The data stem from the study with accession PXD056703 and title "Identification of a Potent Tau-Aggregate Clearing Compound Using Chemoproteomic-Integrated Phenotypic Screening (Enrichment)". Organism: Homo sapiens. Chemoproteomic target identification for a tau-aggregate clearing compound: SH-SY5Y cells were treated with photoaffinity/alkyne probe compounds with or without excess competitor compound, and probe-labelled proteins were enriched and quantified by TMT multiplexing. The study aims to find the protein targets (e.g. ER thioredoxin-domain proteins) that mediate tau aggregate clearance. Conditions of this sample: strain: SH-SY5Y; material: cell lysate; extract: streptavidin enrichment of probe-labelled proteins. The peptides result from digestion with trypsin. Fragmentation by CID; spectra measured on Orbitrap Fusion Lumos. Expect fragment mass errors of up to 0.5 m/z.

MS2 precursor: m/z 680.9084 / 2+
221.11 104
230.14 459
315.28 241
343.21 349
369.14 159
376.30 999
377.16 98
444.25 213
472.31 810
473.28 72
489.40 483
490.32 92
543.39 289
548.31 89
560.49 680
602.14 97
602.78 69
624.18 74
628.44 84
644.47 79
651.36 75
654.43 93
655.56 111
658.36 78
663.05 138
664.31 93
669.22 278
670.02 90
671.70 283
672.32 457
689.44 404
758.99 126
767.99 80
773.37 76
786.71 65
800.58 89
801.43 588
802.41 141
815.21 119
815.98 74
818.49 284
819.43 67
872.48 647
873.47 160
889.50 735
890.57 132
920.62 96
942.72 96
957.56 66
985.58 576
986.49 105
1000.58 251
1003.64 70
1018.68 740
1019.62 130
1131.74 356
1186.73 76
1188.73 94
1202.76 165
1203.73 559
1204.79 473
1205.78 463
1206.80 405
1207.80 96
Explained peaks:
315.28,a1
343.21,b1
376.30,y1
377.16,y1 iso1
444.25,a2
472.31,b2
473.28,b2 iso1
489.40,y2
490.32,y2 iso1
543.39,b3
560.49,y3
644.47,a4
654.43,b4-H2O
689.44,y4
773.37,a5
800.58,y5-H2O
801.43,b5
802.41,b5 iso1
818.49,y5
819.43,y5 iso1
872.48,b6
873.47,b6 iso1
889.50,y6
890.57,y6 iso1
957.56,a7
985.58,b7
986.49,b7 iso1
1000.58,y7-H2O
1018.68,y7
1019.62,y7 iso1
Likeliest peptide: (tmt)-IEAEEAIK(tmt) [99%]
Elemental formula: C55[13C]8H107N11[15N]2O19